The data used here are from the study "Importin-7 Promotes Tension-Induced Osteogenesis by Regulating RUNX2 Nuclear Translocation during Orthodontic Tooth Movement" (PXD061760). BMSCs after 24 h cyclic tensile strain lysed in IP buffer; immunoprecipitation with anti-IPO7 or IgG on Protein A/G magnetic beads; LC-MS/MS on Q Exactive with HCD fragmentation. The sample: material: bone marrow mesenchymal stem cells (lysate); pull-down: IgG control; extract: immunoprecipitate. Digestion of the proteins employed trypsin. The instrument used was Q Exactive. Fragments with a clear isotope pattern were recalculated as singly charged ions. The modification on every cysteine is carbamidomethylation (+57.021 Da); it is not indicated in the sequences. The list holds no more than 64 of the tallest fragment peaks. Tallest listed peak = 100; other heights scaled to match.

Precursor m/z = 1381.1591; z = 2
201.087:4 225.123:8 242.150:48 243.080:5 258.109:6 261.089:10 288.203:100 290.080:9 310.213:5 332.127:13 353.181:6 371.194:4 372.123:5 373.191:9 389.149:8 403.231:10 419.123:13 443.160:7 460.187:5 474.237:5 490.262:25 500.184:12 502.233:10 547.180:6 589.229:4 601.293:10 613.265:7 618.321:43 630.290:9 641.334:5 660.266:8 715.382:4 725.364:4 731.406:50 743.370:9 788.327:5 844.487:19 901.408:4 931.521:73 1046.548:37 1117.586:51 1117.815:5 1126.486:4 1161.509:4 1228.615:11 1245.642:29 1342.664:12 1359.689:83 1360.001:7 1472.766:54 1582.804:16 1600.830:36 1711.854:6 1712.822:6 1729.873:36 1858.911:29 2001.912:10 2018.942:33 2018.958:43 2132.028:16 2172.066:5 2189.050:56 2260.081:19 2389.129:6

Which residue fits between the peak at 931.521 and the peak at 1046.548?
The step is 115.027; aspartate (D) has residue mass 115.027 and matches it.

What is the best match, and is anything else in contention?
  LQMEAGLCEEQLNQADSLLQSDIR, confident

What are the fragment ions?
y2 at 288.203, y12 at 1359.689, y8 at 931.521, y19 at 2189.050, y13 at 1472.766, y10 at 1117.586, y6 at 731.406, b2 at 242.150, y5 at 618.321, y9 at 1046.548, y15 at 1729.873, y14 at 1600.830, y17 at 2018.942, y16 at 1858.911, y11 at 1245.642, y4 at 490.262, y20 at 2260.081, y7 at 844.487, y18 at 2132.028, y14-H2O at 1582.804, int CEE at 419.123, int MEA at 332.127, y12-NH3 at 1342.664, y11-NH3 at 1228.615, y3 at 403.231, b4 at 502.233, y5-NH3 at 601.293, y17-NH3 at 2001.912, int ME at 261.089, b7 at 743.370, b6 at 630.290, int CE at 290.080, b3 at 373.191, int QME at 389.149, b2-NH3 at 225.123, b6-NH3 at 613.265, y15-H2O at 1711.854, int CEEQ at 547.180, int EQ at 258.109, y21 at 2389.129, int EQL-H2O at 353.181, int ME-H2O at 243.080, a4 at 474.237, int QMEA at 460.187, int EA at 201.087, b7-H2O at 725.364, a7 at 715.382, int EQL at 371.194